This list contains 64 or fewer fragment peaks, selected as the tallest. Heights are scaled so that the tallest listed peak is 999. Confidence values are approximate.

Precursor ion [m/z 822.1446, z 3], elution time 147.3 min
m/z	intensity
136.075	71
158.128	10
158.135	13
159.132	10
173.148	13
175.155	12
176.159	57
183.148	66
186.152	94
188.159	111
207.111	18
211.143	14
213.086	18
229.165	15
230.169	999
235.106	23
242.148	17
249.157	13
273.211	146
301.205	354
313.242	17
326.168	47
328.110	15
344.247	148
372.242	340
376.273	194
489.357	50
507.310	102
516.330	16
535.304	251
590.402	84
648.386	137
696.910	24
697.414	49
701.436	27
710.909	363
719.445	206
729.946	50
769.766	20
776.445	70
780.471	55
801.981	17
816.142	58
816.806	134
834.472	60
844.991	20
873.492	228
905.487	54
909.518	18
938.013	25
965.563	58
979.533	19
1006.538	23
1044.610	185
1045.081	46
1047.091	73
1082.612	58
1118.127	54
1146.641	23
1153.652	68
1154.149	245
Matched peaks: y1 = 376.273, y2 = 489.357, y3 = 590.402, y4 = 719.445, y5 = 834.472, y7 = 1044.610, y8(2+) = 701.436, y9(2+) = 729.946, y10(2+) = 780.471, y11(2+) = 844.991, y13(2+) = 965.563, y14(2+) = 1047.091, y15(2+) = 1082.612, b1 = 301.205, b2 = 372.242, b3 = 535.304, b4 = 648.386, b5 = 776.445, b6 = 905.487, b7 = 1006.538, b9(2+) = 710.909, b12(2+) = 873.492, b13(2+) = 938.013, b15(2+) = 1045.081, b14-H2O(2+) = 979.533, a1 = 273.211, a2 = 344.247, a3 = 507.310, parent-H2O(3+) = 816.142, int(PL-CO) = 183.148, int(AY-CO) = 207.111, int(PL) = 211.143, int(AY) = 235.106, int(LQ) = 242.148, int(PLD) = 326.168, int(TGK[+229.1629]) = 516.330, imm(Y) = 136.075, intact tag = 230.169
Match: [+229.1629]-AAYLQETGK[+229.1629]PLDETLK[+229.1629], probability 0.99
Modified residues: a TMT 6/10/11-plex tag on the N-terminus, a TMT 6/10/11-plex tag on K9 and a TMT 6/10/11-plex tag on K16 | Matched intensity: 82% | Bond coverage: 14 of 15 | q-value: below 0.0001 | From protein: Annexin A1 (Anxa1, P07150)

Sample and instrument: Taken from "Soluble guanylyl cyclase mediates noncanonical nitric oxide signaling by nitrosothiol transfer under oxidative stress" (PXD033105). The study's record names Mus musculus and Rattus norvegicus. Cleavage enzyme: trypsin. These spectra were measured on Q Exactive HF.